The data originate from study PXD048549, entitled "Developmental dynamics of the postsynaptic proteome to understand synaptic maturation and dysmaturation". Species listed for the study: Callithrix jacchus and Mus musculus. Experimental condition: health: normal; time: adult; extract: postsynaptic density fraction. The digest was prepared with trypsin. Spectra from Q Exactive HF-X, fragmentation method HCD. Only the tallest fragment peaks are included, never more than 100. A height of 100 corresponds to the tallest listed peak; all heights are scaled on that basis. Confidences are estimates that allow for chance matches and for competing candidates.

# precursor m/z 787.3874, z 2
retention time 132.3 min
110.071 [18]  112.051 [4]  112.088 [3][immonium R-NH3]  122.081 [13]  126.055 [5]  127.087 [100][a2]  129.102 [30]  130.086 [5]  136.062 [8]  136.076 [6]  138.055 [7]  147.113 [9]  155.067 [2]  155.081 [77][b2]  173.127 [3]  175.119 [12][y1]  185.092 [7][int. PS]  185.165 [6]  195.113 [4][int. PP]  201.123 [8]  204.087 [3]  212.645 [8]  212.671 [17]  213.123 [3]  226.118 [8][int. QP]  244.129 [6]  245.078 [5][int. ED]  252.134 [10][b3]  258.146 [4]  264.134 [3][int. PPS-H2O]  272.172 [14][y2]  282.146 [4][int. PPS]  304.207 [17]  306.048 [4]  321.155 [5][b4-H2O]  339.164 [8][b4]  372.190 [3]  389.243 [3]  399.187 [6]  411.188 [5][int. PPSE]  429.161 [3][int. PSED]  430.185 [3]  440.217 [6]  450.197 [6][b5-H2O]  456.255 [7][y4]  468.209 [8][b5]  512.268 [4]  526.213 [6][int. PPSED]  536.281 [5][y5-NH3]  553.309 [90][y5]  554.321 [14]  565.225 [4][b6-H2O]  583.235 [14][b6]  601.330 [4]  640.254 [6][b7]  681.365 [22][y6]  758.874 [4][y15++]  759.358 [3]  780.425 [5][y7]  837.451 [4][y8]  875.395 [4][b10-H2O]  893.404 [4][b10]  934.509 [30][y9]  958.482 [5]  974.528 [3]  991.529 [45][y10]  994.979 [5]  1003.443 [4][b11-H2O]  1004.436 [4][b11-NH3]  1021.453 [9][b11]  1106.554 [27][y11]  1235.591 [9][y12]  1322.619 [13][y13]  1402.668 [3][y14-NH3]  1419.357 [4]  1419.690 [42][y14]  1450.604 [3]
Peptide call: GPPSEDGPGVQPPSPR
How sure: 99%
Chemical formula: C67H104N20O24
Calculated monoisotopic mass: 1572.7532 Da
Bond coverage: 14 of 15
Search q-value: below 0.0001
Protein match: SH3 and multiple ankyrin repeat domains protein 1 (SHANK1, A0A2R8M8N6)
Residues: 1517-1532
Organism: Callithrix jacchus
Measured neutral mass: 1572.760 Da